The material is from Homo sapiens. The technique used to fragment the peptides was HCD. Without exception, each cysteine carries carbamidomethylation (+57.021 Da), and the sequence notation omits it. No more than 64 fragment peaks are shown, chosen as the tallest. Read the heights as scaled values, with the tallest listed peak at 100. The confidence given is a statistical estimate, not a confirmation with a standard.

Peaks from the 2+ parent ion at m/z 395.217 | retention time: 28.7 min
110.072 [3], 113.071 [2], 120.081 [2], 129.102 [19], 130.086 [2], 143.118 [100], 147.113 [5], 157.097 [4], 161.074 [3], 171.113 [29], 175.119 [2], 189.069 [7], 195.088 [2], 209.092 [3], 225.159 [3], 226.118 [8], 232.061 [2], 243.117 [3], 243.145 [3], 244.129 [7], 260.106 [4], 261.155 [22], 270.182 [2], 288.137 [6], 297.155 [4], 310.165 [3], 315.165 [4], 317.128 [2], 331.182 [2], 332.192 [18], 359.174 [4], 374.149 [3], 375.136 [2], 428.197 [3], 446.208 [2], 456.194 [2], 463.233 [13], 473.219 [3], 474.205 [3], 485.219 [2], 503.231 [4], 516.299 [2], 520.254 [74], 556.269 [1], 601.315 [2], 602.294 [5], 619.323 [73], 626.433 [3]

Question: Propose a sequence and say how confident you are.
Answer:
- GIVGMANK (99%)

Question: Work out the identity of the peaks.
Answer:
ion	m/z
y1+	147.113
y2+	261.155
y3+	332.192
y4+	463.233
y5+	520.254
y6+	619.323
y6++	310.165
b2+	171.113
b3+	270.182
y1-H2O+	129.102
y1-NH3+	130.086
y2-H2O+	243.145
y2-NH3+	244.129
y3-NH3+	315.165
y4-NH3+	446.208
y5-NH3+	503.231
y6-NH3+	602.294
a2+	143.118
int VG	157.097
int GM-CO	161.074
int GM	189.069
int GMA	260.106
int VGM	288.137
int MAN	317.128
int VGMA	359.174
int GMAN	374.149

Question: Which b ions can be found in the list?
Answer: b2 and b3.

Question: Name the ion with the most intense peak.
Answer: m/z 143.118 is labelled a2+, which refers to the first 2 residues (GI), charge 1+, minus CO.